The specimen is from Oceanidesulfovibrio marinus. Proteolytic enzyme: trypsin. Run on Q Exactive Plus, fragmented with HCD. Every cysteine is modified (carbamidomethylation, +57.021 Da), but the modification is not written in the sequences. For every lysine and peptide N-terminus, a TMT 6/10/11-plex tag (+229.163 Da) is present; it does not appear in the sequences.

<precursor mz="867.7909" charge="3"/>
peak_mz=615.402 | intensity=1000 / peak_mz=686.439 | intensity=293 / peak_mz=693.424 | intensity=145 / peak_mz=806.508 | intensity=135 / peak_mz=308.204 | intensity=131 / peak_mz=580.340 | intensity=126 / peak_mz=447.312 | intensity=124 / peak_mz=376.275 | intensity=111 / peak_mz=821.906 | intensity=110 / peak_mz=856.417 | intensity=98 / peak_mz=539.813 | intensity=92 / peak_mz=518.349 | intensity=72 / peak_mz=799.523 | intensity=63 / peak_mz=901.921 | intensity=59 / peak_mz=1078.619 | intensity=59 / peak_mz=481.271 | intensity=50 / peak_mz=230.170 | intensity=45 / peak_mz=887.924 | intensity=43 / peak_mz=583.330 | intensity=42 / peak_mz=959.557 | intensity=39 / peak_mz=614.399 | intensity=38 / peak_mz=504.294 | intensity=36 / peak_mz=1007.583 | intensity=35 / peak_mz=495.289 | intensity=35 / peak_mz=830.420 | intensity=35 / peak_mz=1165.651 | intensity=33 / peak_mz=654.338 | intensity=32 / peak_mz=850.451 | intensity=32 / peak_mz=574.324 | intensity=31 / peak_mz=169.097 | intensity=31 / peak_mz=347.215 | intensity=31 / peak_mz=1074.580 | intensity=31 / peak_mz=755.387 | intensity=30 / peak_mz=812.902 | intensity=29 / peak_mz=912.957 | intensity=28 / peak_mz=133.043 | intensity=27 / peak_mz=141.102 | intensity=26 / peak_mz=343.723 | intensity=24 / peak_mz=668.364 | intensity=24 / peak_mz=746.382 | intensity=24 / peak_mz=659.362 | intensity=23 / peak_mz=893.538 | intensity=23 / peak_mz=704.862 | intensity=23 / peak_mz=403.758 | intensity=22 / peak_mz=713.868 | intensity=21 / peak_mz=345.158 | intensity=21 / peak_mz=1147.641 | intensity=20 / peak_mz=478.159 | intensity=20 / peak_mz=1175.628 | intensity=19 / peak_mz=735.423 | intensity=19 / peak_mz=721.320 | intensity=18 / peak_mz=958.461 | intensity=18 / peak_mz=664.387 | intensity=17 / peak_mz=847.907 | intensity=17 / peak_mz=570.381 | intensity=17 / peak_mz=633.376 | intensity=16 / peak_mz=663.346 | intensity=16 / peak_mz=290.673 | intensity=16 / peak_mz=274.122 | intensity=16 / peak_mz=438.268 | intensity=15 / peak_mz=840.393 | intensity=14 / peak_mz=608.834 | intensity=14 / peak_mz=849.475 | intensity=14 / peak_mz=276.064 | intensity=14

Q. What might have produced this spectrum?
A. NHVIISNASCTTN(+0.98)CLAPAAK
Estimated probability: 99%
Runners-up: n/a

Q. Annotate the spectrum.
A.
m/z 133.043: immonium C(cam)
m/z 141.102: int AP-CO
m/z 169.097: int AP
m/z 230.170: intact tag
m/z 274.122: int CL
m/z 276.064: int N(+0.98)C
m/z 290.673: b3 2+
m/z 308.204: y4 2+
m/z 343.723: y5 2+
m/z 345.158: int CLA
m/z 347.215: b4 2+
m/z 376.275: y1
m/z 403.758: b5 2+
m/z 438.268: b6-H2O 2+
m/z 447.312: y2
m/z 478.159: int CTTN(+0.98)
m/z 481.271: b2
m/z 495.289: b7-H2O 2+
m/z 504.294: b7 2+
m/z 518.349: y3
m/z 539.813: b8 2+
m/z 574.324: b9-H2O 2+
m/z 580.340: b3
m/z 583.330: b9 2+
m/z 615.402: y4
m/z 654.338: b10-H2O 2+
m/z 663.346: b10 2+
m/z 686.439: y5
m/z 693.424: b4
m/z 704.862: b11-H2O 2+
m/z 713.868: b11 2+
m/z 755.387: b12-H2O 2+
m/z 799.523: y6
m/z 806.508: b5
m/z 812.902: b13-H2O 2+
m/z 821.906: b13 2+
m/z 893.538: b6
m/z 901.921: b14 2+
m/z 958.461: b15 2+
m/z 959.557: y7
m/z 1007.583: b7
m/z 1074.580: y8
m/z 1078.619: b8
m/z 1147.641: b9-H2O
m/z 1165.651: b9
m/z 1175.628: y9

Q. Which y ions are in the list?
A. y1, y2, y3, y4, y5, y6, y7, y8 and y9.